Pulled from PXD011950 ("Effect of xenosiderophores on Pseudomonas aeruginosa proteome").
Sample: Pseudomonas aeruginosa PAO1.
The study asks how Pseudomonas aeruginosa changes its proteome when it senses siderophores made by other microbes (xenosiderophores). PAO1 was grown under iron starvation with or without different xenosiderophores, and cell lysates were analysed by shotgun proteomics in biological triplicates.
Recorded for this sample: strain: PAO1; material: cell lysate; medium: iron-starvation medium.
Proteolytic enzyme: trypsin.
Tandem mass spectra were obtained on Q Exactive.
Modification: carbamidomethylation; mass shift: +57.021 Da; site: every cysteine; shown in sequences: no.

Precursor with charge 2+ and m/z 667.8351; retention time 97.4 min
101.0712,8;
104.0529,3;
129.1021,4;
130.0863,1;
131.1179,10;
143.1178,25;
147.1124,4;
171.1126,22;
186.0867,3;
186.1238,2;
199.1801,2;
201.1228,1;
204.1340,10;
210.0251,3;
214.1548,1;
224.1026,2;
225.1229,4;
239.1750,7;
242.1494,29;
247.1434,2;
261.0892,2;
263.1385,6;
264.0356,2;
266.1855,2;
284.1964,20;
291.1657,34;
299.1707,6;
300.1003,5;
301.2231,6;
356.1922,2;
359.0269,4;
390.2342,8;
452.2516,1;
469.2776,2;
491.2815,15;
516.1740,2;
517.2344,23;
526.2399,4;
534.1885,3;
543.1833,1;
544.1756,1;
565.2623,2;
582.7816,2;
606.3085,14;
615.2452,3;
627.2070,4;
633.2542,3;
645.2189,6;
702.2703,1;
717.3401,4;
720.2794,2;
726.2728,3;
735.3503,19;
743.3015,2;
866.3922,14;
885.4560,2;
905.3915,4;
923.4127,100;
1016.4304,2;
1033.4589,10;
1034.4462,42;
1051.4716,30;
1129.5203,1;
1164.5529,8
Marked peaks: 147.11 -> y1 +K; 204.13 -> y2 +G; 291.17 -> y3 +S; 390.23 -> y4 +V; 491.28 -> y5 +T; 606.31 -> y6 +D; 735.35 -> y7 +E; 866.39 -> y8 +M; 923.41 -> y9 +G; 1051.47 -> y10 +Q; 526.24 -> y10++; 1164.55 -> y11 +I; 582.78 -> y11++; 171.11 -> b2 +GL; 284.20 -> b3 +I; 469.28 -> b5 +QG; 129.10 -> y1-H2O; 130.09 -> y1-NH3; 186.12 -> y2-H2O; 717.34 -> y7-H2O; 1033.46 -> y10-H2O; 1034.45 -> y10-NH3; 517.23 -> y10-H2O++; 266.19 -> b3-H2O; 452.25 -> b5-NH3; 143.12 -> a2; 186.09 -> int. QG; 201.12 -> int. TV; 214.15 -> int. IQ-CO; 242.15 -> int. IQ; 261.09 -> int. ME; 299.17 -> int. IQG; 101.07 -> imm Q; 104.05 -> imm M
Assignment: GLIQGMEDTVSGK (prob. 0.99)
Chemical formula: C55H95N15O21S | Calculated mass: 1333.6548 Da | Precursor mass error: +0.7 ppm | Share of listed intensity explained: 83% | Cleavages seen: 11 of 12 | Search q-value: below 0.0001 | Source protein: Elongation factor G 1 (fusA, Q9HWD2) | Residues: 643-655 | Taxon: Pseudomonas aeruginosa | Residues the ladder does not order: G1-L2